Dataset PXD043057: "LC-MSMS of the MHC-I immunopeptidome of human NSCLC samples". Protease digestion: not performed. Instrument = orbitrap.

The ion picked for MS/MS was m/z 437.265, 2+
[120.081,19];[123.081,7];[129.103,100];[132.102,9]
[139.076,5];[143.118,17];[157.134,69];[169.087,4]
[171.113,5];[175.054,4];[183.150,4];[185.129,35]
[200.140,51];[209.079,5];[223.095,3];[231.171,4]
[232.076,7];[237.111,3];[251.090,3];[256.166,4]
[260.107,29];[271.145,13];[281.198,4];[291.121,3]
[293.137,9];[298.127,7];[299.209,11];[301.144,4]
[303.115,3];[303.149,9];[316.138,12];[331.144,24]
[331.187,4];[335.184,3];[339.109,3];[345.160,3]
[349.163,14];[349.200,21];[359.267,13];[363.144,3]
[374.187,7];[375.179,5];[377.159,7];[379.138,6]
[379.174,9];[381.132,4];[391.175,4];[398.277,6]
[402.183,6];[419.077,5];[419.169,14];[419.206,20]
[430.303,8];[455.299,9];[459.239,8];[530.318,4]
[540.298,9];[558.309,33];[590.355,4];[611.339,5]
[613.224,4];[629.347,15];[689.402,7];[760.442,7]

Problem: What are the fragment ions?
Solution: 132.102 y1 +L; 231.171 y2 +V; 359.267 y3 +K; 430.303 y4 +A; 689.402 y7 +CGV; 760.442 y8 +A; 185.129 b2 +LA; 345.160 b4 +CG; 157.134 a2; 232.076 int ACG; 260.107 int CGV; 299.209 int VAK; 331.144 int ACGV; 398.277 int VAKV

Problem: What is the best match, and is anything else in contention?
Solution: LACGVAKVL 99%